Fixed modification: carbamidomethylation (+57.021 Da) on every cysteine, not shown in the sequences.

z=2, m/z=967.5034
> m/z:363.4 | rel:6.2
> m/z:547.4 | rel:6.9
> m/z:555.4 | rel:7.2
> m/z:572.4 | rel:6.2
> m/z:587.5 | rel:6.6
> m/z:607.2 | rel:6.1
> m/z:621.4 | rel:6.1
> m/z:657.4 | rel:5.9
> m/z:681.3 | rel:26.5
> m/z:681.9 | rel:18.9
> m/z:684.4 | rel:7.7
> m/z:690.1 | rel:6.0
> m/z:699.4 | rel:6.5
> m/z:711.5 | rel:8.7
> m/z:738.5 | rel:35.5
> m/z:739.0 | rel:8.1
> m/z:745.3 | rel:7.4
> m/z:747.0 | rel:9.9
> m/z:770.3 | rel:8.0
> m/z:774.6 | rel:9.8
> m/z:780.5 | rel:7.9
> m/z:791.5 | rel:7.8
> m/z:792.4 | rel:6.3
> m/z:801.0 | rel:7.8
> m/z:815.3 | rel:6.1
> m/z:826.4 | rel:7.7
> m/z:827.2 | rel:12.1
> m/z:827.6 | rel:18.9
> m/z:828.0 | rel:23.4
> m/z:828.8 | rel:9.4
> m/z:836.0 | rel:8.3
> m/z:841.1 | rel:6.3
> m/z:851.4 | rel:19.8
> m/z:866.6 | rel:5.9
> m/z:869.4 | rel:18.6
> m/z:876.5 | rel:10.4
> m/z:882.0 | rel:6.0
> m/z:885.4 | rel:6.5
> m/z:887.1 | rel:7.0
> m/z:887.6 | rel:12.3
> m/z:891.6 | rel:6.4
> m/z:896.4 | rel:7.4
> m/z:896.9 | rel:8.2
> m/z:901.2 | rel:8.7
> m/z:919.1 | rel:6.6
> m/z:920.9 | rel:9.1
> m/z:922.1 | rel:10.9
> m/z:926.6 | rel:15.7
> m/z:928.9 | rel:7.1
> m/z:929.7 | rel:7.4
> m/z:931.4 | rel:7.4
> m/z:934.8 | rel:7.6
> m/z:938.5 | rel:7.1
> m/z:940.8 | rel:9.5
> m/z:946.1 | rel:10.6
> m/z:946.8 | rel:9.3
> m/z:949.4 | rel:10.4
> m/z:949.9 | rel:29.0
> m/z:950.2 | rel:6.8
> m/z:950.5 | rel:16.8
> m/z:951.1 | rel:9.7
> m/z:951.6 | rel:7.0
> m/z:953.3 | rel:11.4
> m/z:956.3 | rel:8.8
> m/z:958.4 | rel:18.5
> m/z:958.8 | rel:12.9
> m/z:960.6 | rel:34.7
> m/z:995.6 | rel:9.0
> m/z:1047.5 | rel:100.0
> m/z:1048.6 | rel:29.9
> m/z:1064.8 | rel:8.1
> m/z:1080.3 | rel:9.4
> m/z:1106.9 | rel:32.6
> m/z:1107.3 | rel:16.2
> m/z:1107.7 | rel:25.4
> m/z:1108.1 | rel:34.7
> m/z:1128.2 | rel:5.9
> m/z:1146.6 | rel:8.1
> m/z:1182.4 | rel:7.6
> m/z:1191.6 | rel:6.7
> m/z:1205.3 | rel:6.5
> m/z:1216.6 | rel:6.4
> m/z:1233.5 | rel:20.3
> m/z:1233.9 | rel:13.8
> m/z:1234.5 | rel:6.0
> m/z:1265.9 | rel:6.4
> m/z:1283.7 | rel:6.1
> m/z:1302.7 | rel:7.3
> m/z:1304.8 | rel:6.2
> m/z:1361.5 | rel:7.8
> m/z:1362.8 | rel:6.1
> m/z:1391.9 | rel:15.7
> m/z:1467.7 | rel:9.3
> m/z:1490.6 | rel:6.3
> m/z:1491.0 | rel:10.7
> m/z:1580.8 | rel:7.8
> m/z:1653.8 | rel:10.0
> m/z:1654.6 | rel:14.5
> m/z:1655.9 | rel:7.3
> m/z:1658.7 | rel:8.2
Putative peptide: SDGAIVSASVSPYPTILEK (firm)
Mods: none
Chemical formula: C86H140N20O30
Calculated monoisotopic mass: 1933.0044 Da
Protein: Intraflagellar transport protein 80 homolog (AB1Y20_016665, A0AB34IDM8)
Organism: Prymnesium parvum
Neutral mass: 1932.992 Da
Order not fixed by the main ion series: S1-D2, G3-I5, P12-K19
Matched peaks: {"y8": 960.6, "y9": 1047.5, "y10": 1146.6, "y11": 1233.9, "y12": 1304.8, "y13": 1391.9, "y14": 1491.0, "y17^2": 866.6, "b10": 887.6, "b9-18": 770.3, "prec-18^2": 958.8, "y9 13C": 1048.6}

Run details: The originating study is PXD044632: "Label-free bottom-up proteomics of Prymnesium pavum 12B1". The sample was taken from Prymnesium parvum. The sample: strain: 12B1; material: lyophilized cell pellet; extract: tryptic peptides (urea/SDS lysate). Peptides were generated by digestion with trypsin. The mass spectrometer used was Orbitrap Fusion, with CID as the fragmentation method. Fragment m/z values are accurate only to about 0.5.